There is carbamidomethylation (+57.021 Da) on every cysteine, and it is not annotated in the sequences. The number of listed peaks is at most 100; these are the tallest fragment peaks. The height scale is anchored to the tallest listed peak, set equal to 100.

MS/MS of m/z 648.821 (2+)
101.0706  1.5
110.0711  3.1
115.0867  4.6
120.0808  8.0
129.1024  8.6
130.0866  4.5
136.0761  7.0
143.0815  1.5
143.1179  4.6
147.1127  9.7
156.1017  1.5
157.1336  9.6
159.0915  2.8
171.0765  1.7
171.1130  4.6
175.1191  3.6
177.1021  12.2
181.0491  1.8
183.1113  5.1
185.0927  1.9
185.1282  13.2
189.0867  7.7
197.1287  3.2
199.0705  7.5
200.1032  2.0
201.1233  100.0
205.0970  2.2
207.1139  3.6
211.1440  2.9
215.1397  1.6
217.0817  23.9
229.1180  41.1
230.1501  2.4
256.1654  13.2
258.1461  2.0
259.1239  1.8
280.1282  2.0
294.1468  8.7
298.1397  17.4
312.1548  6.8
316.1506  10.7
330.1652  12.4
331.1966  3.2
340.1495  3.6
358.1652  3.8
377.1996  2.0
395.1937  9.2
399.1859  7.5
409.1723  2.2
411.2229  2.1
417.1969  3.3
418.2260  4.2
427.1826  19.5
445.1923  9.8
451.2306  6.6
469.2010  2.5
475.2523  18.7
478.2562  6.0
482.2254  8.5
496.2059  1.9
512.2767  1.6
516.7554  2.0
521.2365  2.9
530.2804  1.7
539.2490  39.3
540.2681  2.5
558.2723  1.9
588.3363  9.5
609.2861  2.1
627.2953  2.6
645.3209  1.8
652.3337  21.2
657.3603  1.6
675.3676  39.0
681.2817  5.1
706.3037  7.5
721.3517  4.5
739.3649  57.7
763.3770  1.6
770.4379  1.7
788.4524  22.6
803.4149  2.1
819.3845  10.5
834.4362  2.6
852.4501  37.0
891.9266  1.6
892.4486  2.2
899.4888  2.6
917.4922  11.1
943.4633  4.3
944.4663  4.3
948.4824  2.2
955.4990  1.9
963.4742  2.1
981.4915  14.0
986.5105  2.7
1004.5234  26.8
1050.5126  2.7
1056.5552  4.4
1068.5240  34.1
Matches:
- DLSELSLGSTM(ox)K 0.99
PTMs: oxidation on M11; Formula: C53H93N13O22S; Monoisotopic mass: 1295.6279 Da; Explained intensity: 76%; Bond coverage: 10 of 11; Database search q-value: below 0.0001; Protein match: NEDD8-conjugating enzyme UBC12 (SMACR_03110, A0A8S9A1D2); Position in protein: 39-50
Identified fragments:
- 129.1024: y1-H2O
- 130.0866: y1-NH3
- 143.1179: internal LG-CO
- 147.1127: y1
- 171.0765: internal ST-H2O
- 171.1130: internal LG
- 189.0867: internal ST
- 199.0705: internal SE-H2O
- 201.1233: a2
- 217.0817: internal SE
- 229.1180: b2
- 230.1501: y2-CH4SO
- 258.1461: internal SLG
- 294.1468: y2
- 298.1397: b3-H2O
- 312.1548: internal LSE-H2O
- 316.1506: b3
- 330.1652: internal LSE
- 331.1966: y3-CH4SO
- 395.1937: y3
- 417.1969: a4
- 418.2260: y4-CH4SO
- 427.1826: b4-H2O
- 445.1923: b4
- 475.2523: y5-CH4SO
- 482.2254: y4
- 521.2365: y5-H2O
- 530.2804: a5
- 539.2490: y5
- 540.2681: b5-H2O
- 558.2723: b5
- 588.3363: y6-CH4SO
- 627.2953: b6-H2O
- 652.3337: y6
- 675.3676: y7-CH4SO
- 721.3517: y7-H2O
- 739.3649: y7
- 788.4524: y8-CH4SO
- 834.4362: y8-H2O
- 852.4501: y8
- 917.4922: y9-CH4SO
- 963.4742: y9-H2O
- 981.4915: y9
- 1004.5234: y10-CH4SO
- 1050.5126: y10-H2O
- 1068.5240: y10

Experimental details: Taxon: Sordaria macrospora. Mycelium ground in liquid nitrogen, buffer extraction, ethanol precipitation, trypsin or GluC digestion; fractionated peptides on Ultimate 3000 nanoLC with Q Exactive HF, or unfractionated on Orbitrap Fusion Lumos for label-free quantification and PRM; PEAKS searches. enzyme=trypsin.